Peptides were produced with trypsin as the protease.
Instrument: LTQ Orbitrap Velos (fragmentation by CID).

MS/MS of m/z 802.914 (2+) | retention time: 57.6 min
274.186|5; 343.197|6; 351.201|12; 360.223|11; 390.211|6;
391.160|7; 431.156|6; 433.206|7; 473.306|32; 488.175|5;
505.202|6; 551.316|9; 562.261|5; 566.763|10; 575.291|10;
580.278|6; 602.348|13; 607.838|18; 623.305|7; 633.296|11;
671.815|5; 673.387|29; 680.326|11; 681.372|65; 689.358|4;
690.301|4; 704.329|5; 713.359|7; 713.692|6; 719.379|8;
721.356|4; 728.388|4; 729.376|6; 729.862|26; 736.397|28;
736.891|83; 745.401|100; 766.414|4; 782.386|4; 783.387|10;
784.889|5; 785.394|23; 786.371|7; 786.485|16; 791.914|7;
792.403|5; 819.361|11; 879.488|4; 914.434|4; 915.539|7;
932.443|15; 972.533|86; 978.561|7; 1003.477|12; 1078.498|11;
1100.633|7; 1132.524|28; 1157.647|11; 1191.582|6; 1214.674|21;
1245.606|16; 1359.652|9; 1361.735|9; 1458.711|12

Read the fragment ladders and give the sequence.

The precursor ion at m/z 802.914 carries charge 2+, so its neutral mass is 1603.813 Da.

y ladder from the C-terminus, baseline water + proton = 19.018:
y? 360.223: +341.205 = residues left unassigned
y? 473.306: +113.083 = L/I
y? 602.348: +129.042 = E
y? 673.387: +71.039 = A
y? 972.533: +299.146 = a gap (could be L/I + W, in either order)
y? 1100.633: +128.100 = K
y? 1157.647: +57.014 = G
y? 1214.674: +57.027 = G
y? 1361.735: +147.061 = F
MH+ exceeds the last y ion by 243.09, corresponding to a gap (could be D + Q, or E + N, or G + W, in either order)

b-ion series, N-terminus onward, starting at 1.007 (a proton):
b? 391.160: +390.153 = residues left unassigned
b? 505.202: +114.042 = maybe N, or G + G
b? 633.296: +128.094 = K
b? 819.361: +186.065 = a gap (could be W, or A + D, or E + G, in either order)
b? 932.443: +113.082 = L/I
b? 1003.477: +71.034 = A
b? 1132.524: +129.047 = E
b? 1245.606: +113.082 = L/I
b? 1359.652: +114.046 = N
b? 1458.711: +99.059 = V
From the last b ion to the whole peptide (MH+ - H2O): 128.10 = K

What the steps support is [gap 243.09]FGGK[gap 186.065]LAELNVK; they leave the rest open. Any L could be I.

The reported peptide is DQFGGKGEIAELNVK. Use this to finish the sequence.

- DQ: calculated 243.086, observed 243.09
- GE: calculated 186.064, observed 186.065
Its calculated mass is 1603.821 Da, and the precursor gives 1603.813.

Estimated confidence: 0.99
Peak labels:
360.223,y3
473.306,y4
602.348,y5
673.387,y6
972.533,y9
1100.633,y10
1157.647,y11
1214.674,y12
607.838,y12++
1361.735,y13
681.372,y13++
745.401,y14++
391.160,b3
505.202,b5
633.296,b6
819.361,b8
932.443,b9
1003.477,b10
1132.524,b11
566.763,b11++
1245.606,b12
623.305,b12++
1359.652,b13
680.326,b13++
1458.711,b14
729.862,b14++
343.197,y3-NH3
736.397,y14-H2O++
736.891,y14-NH3++
431.156,b4-NH3
488.175,b5-NH3
914.434,b9-H2O
671.815,b13-NH3++
721.356,b14-NH3++
390.211,int FGGK